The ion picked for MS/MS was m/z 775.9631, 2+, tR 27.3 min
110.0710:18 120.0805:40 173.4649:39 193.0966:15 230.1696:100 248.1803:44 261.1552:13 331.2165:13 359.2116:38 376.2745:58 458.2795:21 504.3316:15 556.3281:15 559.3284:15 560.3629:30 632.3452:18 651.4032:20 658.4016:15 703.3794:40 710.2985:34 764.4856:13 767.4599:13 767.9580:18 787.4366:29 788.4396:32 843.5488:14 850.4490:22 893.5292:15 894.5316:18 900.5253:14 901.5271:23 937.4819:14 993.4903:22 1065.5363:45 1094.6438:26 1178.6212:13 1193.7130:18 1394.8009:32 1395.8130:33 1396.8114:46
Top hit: (+229.16)-EVTVELFQK(+229.16)
Match confidence: high, 99%
Mods: a TMT 6/10/11-plex tag on the N-terminus and a TMT 6/10/11-plex tag on K9; Elemental formula: C66[13C]8H121N13[15N]2O20; Error: -0.3 ppm; Bond coverage: 8 of 8; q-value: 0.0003; Organism: Chaetomium thermophilum; Precursor neutral mass: 1549.912 Da; Order not shown by the fragments: none
Assignments: 120.0805 = Imm-F | 230.1696 = cleaved tag | 331.2165 = a1 | 359.2116 = b1 | 376.2745 = y1 | 458.2795 = b2 | 504.3316 = y2 | 559.3284 = b3 | 651.4032 = y3 | 658.4016 = b4 | 764.4856 = y4 | 767.4599 = p-NH3²⁺ | 767.9580 = p-NH3²⁺ M+1 | 787.4366 = b5 | 893.5292 = y5 | 900.5253 = b6

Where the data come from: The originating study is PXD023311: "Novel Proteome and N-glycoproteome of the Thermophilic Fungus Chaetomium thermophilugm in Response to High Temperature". The origin of the sample is Thermochaetoides thermophila. Peptides were produced with trypsin as the protease. Spectra were acquired by HCD fragmentation; the instrument was Q Exactive Plus.